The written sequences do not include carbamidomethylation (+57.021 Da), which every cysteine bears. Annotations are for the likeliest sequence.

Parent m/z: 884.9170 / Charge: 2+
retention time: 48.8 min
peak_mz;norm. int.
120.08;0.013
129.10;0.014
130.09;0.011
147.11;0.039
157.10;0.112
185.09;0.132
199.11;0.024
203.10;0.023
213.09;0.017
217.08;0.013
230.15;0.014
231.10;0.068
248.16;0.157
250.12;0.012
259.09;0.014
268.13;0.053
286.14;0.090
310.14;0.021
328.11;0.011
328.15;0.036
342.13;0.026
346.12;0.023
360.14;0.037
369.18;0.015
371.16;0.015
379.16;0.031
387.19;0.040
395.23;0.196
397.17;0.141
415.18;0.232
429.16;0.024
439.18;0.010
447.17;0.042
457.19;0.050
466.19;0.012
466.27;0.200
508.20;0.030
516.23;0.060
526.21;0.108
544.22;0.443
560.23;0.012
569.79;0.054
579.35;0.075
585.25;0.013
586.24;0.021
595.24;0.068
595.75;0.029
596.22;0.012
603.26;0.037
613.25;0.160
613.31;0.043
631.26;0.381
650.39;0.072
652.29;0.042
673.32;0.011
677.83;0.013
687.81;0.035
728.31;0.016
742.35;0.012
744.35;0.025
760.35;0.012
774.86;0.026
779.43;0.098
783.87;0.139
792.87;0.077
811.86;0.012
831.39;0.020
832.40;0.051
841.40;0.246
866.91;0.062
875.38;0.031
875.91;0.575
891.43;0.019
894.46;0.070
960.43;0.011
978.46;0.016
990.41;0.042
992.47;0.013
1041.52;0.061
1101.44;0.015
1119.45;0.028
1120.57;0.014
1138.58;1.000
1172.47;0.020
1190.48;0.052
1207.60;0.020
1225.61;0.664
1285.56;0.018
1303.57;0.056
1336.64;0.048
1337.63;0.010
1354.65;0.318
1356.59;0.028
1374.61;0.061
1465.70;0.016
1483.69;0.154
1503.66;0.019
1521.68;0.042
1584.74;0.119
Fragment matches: {"y1 +K": 147.11, "y2 +T": 248.16, "y3 +F": 395.23, "y4 +A": 466.27, "y5 +L": 579.35, "y6 +A": 650.39, "y7 +E": 779.43, "y8 +D": 894.46, "y9 +F": 1041.52, "y10 +P": 1138.58, "y10^2+": 569.79, "y11 +S": 1225.61, "y11^2+": 613.31, "y12 +E": 1354.65, "y12^2+": 677.83, "y13 +E": 1483.69, "y13^2+": 742.35, "y14 +T": 1584.74, "y14^2+": 792.87, "y15^2+ +P": 841.40, "b2 +SP": 185.09, "b3 +T": 286.14, "b4 +E": 415.18, "b5 +E": 544.22, "b6 +S": 631.26, "b7 +P": 728.31, "b8 +F": 875.38, "b9 +D": 990.41, "b10 +E": 1119.45, "b11 +A": 1190.48, "b12 +L": 1303.57, "b13 +A": 1374.61, "b14 +F": 1521.68, "y1-H2O": 129.10, "y1-NH3": 130.09, "y2-H2O": 230.15, "y10-H2O": 1120.57, "y11-H2O": 1207.60, "y12-H2O": 1336.64, "y12-NH3": 1337.63, "y13-H2O": 1465.70, "y14-H2O^2+": 783.87, "y15-H2O^2+": 832.40, "b3-H2O": 268.13, "b4-H2O": 397.17, "b5-H2O": 526.21, "b6-H2O": 613.25, "b10-H2O": 1101.44, "b11-H2O": 1172.47, "b12-H2O": 1285.56, "b13-H2O": 1356.59, "b14-H2O": 1503.66, "a2": 157.10, "a4": 387.19, "a5": 516.23, "a6": 603.26, "p-H2O^2+": 875.91, "internal PT": 199.11, "internal TE-CO": 203.10, "internal TE-H2O": 213.09, "internal ES": 217.08, "internal TE": 231.10, "internal EE": 259.09, "internal PTE-H2O": 310.14, "internal EES-H2O": 328.11, "internal PTE": 328.15, "internal TEE-H2O": 342.13, "internal EES": 346.12, "internal TEE": 360.14, "internal TEES": 447.17, "internal PTEE": 457.19, "internal PFDEA": 560.23, "internal PFDEAL": 673.32, "F immonium": 120.08}
Call: SPTEESPFDEALAFTK, very high
Calculated mass: 1767.8203 Da
Precursor error: -0.5 ppm
Intensity explained: 93%
Bonds covered: 15 of 15
Measured neutral mass: 1767.819 Da

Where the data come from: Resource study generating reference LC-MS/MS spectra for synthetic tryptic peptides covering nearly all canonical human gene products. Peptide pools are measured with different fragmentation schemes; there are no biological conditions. Conditions of this sample: run type: standard. Fragmentation was carried out by HCD. Origin: chemical peptide synthesis.